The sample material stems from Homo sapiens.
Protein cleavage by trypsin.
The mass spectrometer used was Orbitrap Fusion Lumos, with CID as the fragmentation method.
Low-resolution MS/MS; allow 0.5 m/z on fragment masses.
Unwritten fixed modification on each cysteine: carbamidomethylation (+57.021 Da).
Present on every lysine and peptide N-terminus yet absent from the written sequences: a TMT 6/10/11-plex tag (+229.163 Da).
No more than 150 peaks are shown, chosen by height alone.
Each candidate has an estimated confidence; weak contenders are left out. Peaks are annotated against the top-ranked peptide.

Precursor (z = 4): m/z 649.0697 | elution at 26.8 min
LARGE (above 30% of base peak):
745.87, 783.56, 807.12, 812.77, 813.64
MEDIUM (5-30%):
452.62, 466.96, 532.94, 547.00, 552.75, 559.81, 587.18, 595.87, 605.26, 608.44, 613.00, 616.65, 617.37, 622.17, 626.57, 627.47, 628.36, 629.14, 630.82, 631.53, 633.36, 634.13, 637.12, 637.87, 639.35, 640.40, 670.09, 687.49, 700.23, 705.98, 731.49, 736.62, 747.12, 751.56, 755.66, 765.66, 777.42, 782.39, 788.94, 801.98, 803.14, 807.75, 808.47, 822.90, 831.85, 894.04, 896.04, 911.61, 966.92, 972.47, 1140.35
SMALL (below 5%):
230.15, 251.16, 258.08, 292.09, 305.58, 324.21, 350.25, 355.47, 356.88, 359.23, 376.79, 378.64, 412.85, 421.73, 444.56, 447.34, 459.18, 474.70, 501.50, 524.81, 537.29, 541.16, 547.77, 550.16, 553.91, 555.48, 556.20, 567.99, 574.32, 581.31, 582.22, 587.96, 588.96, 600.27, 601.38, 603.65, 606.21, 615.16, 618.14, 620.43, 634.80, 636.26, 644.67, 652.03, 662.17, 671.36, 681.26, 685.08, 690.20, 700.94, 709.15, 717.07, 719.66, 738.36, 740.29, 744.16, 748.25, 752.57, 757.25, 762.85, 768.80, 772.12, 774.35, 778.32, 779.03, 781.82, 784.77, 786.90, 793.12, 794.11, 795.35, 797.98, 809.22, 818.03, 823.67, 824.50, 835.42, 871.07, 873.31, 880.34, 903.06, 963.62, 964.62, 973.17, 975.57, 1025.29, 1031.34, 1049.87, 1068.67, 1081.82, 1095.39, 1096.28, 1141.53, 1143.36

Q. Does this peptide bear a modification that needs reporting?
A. The answer is no.

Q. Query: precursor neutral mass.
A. The calculation (m/z − 1.00728) × 4 returns 2592.250 Da.

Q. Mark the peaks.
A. y8++ (532.94) | y9++ (613.00) | y10++ (670.09) | y11++ (751.56) | y12++ (831.85) | b9++ (765.66) | b13+++ (700.23) | b15+++ (783.56) | b16+++ (807.12) | y6-NH3 (633.36) | y16+++ or b14+++ (745.87)

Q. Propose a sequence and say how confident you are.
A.
  EREQCCYNCGKPGHLAR	99%